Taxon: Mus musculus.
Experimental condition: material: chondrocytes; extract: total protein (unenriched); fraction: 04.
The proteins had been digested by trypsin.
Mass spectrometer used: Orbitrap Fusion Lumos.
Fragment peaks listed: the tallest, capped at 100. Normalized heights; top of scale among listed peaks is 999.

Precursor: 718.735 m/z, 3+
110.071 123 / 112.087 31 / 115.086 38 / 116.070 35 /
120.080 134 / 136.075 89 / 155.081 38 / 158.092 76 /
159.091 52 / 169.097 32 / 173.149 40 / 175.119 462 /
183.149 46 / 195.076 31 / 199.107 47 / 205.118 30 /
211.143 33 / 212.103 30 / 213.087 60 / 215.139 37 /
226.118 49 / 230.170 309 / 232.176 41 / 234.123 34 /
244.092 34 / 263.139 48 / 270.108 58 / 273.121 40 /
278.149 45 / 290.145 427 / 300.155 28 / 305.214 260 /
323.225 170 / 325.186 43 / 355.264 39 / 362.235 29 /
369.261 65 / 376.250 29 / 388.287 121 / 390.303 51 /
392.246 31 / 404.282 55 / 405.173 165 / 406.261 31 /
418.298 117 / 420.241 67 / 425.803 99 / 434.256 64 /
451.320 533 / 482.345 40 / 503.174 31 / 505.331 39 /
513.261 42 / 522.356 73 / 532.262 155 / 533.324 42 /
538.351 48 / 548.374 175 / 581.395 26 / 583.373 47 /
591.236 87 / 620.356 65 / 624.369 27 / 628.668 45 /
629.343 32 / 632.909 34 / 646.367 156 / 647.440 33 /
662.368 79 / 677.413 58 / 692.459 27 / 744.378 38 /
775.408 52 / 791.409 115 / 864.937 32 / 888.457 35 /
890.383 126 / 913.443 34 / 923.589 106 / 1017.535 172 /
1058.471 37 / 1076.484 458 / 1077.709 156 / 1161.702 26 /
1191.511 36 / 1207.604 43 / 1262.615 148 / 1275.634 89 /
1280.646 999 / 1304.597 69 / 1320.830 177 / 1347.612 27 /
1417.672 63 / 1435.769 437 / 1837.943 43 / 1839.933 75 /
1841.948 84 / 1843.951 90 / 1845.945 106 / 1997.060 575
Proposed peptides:
1) (tmtpro)-K(tmtpro)ILDSVGIEADDDR (confidence 99%)
Chemical formula: C80[13C]14H158N20[15N]4O32; Monoisotopic mass: 2153.1825 Da; Share of listed intensity explained: 26%; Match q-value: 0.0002; From protein: Large ribosomal subunit protein P2 (Rplp2, P99027); Residues: 25-38; Observed mass: 2153.183 Da
Fragment annotation: imm R-NH3 (112.087), y1-NH3+ (158.092), y1+ (175.119), y2-NH3+ (273.121), y2+ (290.145), GIE internal (300.155), tag ion (305.214), b1++ (369.261), y3+ (405.173), b2++ (425.803), b3++ (482.345), y4-NH3+ (503.174), b5++ (583.373), y5+ (591.236), b6++ (632.909), y8+ (890.383), y10-H2O+ (1058.471), y10+ (1076.484), y11+ (1191.511), y12+ (1304.597), y13+ (1417.672)